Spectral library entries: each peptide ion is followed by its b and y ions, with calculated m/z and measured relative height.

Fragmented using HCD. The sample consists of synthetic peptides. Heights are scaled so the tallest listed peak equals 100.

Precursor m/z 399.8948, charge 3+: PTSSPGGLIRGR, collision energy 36
175.1190(9) <y1>
199.1077(7) <b2>
232.1404(10) <y2>
307.7085(1) <y5^2>
336.2192(4) <y6^2>
364.7299(7) <y7^2>
388.2415(2) <y3>
413.2563(100) <y8^2>
456.7723(29) <y9^2>
500.2883(35) <y10^2>
550.8122(35) <y11^2>
671.4311(3) <y6>
728.4526(8) <y7>
825.5054(12) <y8>
912.5374(2) <y9>

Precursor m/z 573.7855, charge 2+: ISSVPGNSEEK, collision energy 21
201.1234(14) <b2>
288.1554(5) <b3>
380.6772(12) <y7^2>
387.2238(18) <b4>
430.2114(1) <y8^2>
473.7274(1) <y9^2>
517.2435(2) <y10^2>
663.2944(2) <y6>
760.3472(100) <y7>
859.4156(3) <y8>
946.4476(16) <y9>
1033.4796(7) <y10>

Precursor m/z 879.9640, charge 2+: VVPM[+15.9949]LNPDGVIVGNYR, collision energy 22
509.2467(2) <y4>
556.3163(1) <b5>
670.3593(3) <b6>
721.3992(1) <y6>
780.8956(100) <y14^2>
877.4890(1) <y8>
1089.5687(9) <y10>
1203.6117(3) <y11>
1316.6957(2) <y12>
1560.7839(1) <y14>